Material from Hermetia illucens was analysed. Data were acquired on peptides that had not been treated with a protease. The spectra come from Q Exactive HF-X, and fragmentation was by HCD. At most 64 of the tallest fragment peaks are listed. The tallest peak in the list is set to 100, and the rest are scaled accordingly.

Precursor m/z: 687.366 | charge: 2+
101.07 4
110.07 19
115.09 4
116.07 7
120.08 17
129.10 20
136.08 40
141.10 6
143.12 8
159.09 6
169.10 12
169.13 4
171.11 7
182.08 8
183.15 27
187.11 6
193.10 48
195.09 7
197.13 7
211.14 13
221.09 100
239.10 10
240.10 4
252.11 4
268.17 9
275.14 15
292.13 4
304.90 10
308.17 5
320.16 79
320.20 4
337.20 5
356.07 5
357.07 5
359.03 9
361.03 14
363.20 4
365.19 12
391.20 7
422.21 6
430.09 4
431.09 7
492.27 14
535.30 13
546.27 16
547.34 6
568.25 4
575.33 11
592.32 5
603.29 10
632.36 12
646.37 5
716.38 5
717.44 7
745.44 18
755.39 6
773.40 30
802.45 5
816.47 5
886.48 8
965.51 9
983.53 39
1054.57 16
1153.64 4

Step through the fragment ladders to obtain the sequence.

Precursor m/z = 687.366, charge = 2+, neutral mass = 1372.717 Da.

The y series is read from the C-terminus and starts from water plus a proton (19.018):
y1 182.08: +163.06 = Y
y2 239.10: +57.02 = G
y? 546.27: +307.17 = a gap, not read here
y? 603.29: +57.02 = G
y? 716.38: +113.09 = L/I
y? 773.40: +57.02 = G
y? 886.48: +113.08 = L/I
y? 983.53: +97.05 = P
y? 1054.57: +71.04 = A
y? 1153.64: +99.07 = V
Going from the last y ion to the whole peptide (MH+): 220.08 = tentatively G + Y, order unknown

b ions read from the N-terminal end; the starting point is a proton (1.007):
b2 221.09: +220.08 = tentatively G + Y, order unknown
b3 320.16: +99.07 = V
b4 391.20: +71.04 = A
b? 965.51: +574.31 = a gap, not read here

The complement of y 546.27 lies 137.05 from b 965.51: H
The complement of y 239.10 lies 170.12 from b 965.51: tentatively A + V, or G + L/I, order unknown

These steps get as far as <gap 220.08>VAPLGLGH<gap 170.12>GY, leaving the gaps open. Mass does not tell L from I, so L stands for either.

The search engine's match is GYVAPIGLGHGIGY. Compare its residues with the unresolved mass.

GY accounts for the 220.08 gap (calc. 220.085).
GI accounts for the 170.12 gap (calc. 170.106).
The peptide's calculated mass is 1372.714 Da.

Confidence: 99%
Interpreted peaks: y1 182.08; y2 239.10; y5 546.27; y6 603.29; y7 716.38; y8 773.40; y9 886.48; y10 983.53; y10++ 492.27; y11 1054.57; y12 1153.64; b2 221.09; b3 320.16; b4 391.20; b10 965.51; a2 193.10; a4 363.20; int AP-CO 141.10; int VA-CO 143.12; int AP 169.10; int VA 171.11; int PI-CO 183.15; int GH 195.09; int PI 211.14; int GHG 252.11; int VAP 268.17; int LGH 308.17; int GLGH 365.19; int PIGLGH 575.33; immonium H 110.07; immonium Y 136.08